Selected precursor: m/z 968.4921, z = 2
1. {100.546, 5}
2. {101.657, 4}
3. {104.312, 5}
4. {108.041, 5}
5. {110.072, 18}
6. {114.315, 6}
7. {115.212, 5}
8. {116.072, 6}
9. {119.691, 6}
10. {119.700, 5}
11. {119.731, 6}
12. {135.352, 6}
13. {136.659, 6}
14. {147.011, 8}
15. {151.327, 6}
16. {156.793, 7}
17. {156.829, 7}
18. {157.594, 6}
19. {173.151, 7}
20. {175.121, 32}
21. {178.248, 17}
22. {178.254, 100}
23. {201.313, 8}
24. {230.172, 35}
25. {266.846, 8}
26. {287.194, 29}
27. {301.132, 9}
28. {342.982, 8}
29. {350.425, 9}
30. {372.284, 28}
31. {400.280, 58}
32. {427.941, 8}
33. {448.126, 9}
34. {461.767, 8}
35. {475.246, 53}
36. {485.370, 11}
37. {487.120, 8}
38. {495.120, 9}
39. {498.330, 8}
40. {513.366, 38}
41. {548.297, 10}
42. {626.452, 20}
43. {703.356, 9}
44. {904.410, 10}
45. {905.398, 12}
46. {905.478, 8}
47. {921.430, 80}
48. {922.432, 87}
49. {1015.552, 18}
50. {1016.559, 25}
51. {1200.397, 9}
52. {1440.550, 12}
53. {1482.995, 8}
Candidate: [TMT6plex]-GIIIC[Carbamidomethyl]GGDPYADYHR
Chance of being right: 0.99
Modifications: a TMT 6/10/11-plex tag on the N-terminus and carbamidomethylation on C5; Formula: C83[13C]4H131N22[15N]O25S; Theoretical neutral mass: 1934.9512 Da; Protein: 2-succinyl-5-enolpyruvyl-6-hydroxy-3-cyclohexene-1-carboxylate synthase (menD, B8FTY8); Residues: 210-224; Neutral mass: 1934.970 Da; Residues whose order the peaks leave open: C5-D8, P9-D12, Y13-H14
What each peak is:
* 922.432 = y7 isotope
* 921.430 = y7
* 400.280 = b2
* 475.246 = y3
* 513.366 = b3
* 230.172 = intact tag
* 175.121 = y1
* 287.194 = b1
* 372.284 = a2
* 626.452 = b4
* 1015.552 = b8
* 110.072 = imm(H)
* 485.370 = a3
* 904.410 = y7-NH3
* 301.132 = YH internal

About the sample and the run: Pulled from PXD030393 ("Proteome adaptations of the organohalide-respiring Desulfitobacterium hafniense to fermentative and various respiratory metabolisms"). In terms of species, the sample is from Desulfitobacterium hafniense DCB-2. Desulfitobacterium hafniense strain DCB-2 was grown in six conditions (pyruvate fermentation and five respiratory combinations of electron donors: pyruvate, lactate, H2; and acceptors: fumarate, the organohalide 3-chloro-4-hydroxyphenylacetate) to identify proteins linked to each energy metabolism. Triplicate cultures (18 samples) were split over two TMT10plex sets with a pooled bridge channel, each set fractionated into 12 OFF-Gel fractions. Sample conditions: strain: DCB-2; material: cells; extract: OFF-Gel peptide fraction; fraction: 05. Protein cleavage by trypsin. Data were collected with HCD fragmentation on Orbitrap Fusion Lumos.